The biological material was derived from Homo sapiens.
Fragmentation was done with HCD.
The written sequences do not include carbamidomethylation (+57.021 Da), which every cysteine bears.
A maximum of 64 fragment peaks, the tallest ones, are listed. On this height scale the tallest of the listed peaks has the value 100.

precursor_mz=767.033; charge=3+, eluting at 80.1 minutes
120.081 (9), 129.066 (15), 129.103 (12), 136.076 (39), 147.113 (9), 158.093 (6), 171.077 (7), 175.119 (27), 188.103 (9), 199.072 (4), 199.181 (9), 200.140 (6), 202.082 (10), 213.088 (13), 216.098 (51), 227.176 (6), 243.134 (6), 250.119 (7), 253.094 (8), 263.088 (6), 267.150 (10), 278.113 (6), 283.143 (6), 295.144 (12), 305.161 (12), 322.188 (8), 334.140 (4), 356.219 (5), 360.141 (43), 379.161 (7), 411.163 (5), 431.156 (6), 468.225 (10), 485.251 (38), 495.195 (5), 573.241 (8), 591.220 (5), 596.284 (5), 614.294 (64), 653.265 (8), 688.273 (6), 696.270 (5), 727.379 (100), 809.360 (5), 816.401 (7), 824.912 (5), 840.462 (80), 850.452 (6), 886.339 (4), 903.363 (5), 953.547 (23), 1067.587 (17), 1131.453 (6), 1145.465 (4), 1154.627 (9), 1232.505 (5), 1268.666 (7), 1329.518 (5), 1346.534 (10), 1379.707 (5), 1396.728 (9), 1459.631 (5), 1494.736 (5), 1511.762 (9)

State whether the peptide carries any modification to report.
No, there is none to report.

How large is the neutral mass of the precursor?
The value is 2298.077 Da, the product of (m/z − 1.00728) and 3.

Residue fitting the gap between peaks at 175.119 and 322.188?
They sit 147.069 apart, and that matches phenylalanine (F) (residue mass 147.068).

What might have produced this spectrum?
1) TNYNSAHDQNSNLLIEYFR (99%)

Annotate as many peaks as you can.
y(1) = 175.119; y(2) = 322.188; y(3) = 485.251; y(4) = 614.294; y(5) = 727.379; y(6) = 840.462; y(7) = 953.547; y(8) = 1067.587; y(9) = 1154.627; y(10) = 1268.666; y(11) = 1396.728; y(12) = 1511.762; y(13)²⁺ = 824.912; b(2) = 216.098; b(3) = 379.161; b(8) = 903.363; b(10) = 1145.465; b(10)²⁺ = 573.241; b(11) = 1232.505; b(12) = 1346.534; b(13) = 1459.631; y(1)-NH3 = 158.093; y(2)-NH3 = 305.161; y(3)-NH3 = 468.225; y(4)-H2O = 596.284; y(11)-NH3 = 1379.707; y(12)-NH3 = 1494.736; y(13)-NH3²⁺ = 816.401; b(2)-NH3 = 199.072; b(8)-NH3 = 886.339; b(12)-NH3 = 1329.518; a(2) = 188.103; int(LL-CO) = 199.181; int(NS) = 202.082; int(LL) = 227.176; int(IE) = 243.134; int(NY-CO) = 250.119; int(HD) = 253.094; int(NY) = 278.113; int(LIE) = 356.219; int(SAHD) = 411.163; int(HDQN) = 495.195; immonium F = 120.081; immonium Y = 136.076

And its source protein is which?
Protein-glutamine gamma-glutamyltransferase 2 (TGM2, P21980), residues 299 to 317.